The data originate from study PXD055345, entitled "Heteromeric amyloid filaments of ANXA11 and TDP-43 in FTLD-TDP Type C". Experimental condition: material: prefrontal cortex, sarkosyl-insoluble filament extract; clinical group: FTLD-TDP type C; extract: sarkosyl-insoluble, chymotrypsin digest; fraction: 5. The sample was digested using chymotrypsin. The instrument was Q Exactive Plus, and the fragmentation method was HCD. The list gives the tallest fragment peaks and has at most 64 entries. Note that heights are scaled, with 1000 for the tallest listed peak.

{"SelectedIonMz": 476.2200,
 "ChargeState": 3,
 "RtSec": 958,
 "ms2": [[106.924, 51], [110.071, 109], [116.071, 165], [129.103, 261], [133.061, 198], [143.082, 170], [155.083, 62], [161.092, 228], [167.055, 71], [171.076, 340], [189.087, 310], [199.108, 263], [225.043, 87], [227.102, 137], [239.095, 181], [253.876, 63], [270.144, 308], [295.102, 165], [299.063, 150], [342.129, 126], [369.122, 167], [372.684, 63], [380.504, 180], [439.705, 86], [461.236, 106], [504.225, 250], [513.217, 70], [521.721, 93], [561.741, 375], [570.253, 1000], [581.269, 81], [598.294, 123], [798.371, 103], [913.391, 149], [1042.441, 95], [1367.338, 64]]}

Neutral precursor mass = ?
Subtract 1.00728 from the m/z and multiply the result by 3: 1425.638 Da.

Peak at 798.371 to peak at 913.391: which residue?
The distance between the peaks is 115.020, which fits the residue mass of aspartate (D), 115.027.

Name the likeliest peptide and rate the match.
1. STVPEDAEHKAEN, probability 0.99

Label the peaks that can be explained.
H immonium	110.071
y(1)	133.061
a(2)	161.092
b(2)-H2O	171.076
b(2)	189.087
internal-PE-CO	199.108
internal-PE	227.102
b(3)-H2O	270.144
internal-PED	342.129
y(10)³⁺	380.504
y(4)	461.236
y(9)-NH3²⁺	513.217
y(9)²⁺	521.721
y(10)-NH3²⁺	561.741
y(10)²⁺	570.253
y(5)-NH3	581.269
y(5)	598.294
y(7)	798.371
y(8)	913.391
y(9)	1042.441